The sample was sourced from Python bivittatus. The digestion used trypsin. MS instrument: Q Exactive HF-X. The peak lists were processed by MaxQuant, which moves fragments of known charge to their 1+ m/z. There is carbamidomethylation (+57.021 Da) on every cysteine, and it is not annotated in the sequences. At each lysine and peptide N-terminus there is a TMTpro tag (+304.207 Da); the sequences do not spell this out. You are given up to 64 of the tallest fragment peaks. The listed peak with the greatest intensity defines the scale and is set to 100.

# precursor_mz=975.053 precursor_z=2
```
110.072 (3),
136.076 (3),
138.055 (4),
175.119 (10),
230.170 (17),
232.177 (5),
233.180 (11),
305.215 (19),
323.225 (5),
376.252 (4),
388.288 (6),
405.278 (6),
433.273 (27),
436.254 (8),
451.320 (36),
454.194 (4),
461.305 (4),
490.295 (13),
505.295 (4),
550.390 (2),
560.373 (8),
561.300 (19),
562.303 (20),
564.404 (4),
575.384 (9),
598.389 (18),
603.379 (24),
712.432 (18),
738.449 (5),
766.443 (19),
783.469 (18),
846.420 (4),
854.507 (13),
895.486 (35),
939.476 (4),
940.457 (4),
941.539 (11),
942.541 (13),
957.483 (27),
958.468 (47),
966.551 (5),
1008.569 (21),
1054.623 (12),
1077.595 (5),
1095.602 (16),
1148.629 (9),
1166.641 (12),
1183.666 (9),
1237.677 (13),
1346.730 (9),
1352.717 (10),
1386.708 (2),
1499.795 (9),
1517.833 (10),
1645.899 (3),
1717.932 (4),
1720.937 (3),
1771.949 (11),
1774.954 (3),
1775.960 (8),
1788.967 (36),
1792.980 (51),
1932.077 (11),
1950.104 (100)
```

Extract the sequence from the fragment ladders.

Precursor (2+) at m/z 975.053: neutral mass 1948.091 Da.

Beginning at water plus a proton (19.018), read the y ions from the C-terminus:
y1 451.320: +432.302 = K(+304.21)
y2 598.389: +147.069 = F
y3 712.432: +114.043 = N
y4 783.469: +71.037 = A
y5 854.507: +71.038 = A
y6 941.539: +87.032 = S
y7 1054.623: +113.084 = L/I
y8 1183.666: +129.043 = E
y9 1346.730: +163.064 = Y
End of the y ladder to MH+: 602.37 = a gap (residues unknown)

b ions in order from the N-terminus, measured from a proton (1.007):
b1 433.273: +432.266 = Q with the terminal +304.21
b2 490.295: +57.022 = G
b3 603.379: +113.084 = L/I
b4 766.443: +163.064 = Y
b5 895.486: +129.043 = E
b6 1008.569: +113.083 = L/I
b7 1095.602: +87.033 = S
b8 1166.641: +71.039 = A
b9 1237.677: +71.036 = A
Whole peptide (MH+, less water) minus the last b ion: 693.41 = a gap (residues unknown)

QGLYELSAANFK, calculated mass 1948.092 Da, is the peptide that was matched. The masses do not tell L from I, so that choice is not read from the ladders.

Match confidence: near certain, 99%
Annotation: imm. Y = 136.08 | whole tag = 305.22 | a1 = 405.28 | b1 = 433.27 | y1 = 451.32 | b2 = 490.30 | a3 = 575.38 | y2 = 598.39 | b3 = 603.38 | y3 = 712.43 | a4 = 738.45 | b4 = 766.44 | y4 = 783.47 | y5 = 854.51 | b5 = 895.49 | y6 = 941.54 | b6 = 1008.57 | y7 = 1054.62 | b7-H2O = 1077.60 | b7 = 1095.60 | b8-H2O = 1148.63 | b8 = 1166.64 | y8 = 1183.67 | b9 = 1237.68 | y9 = 1346.73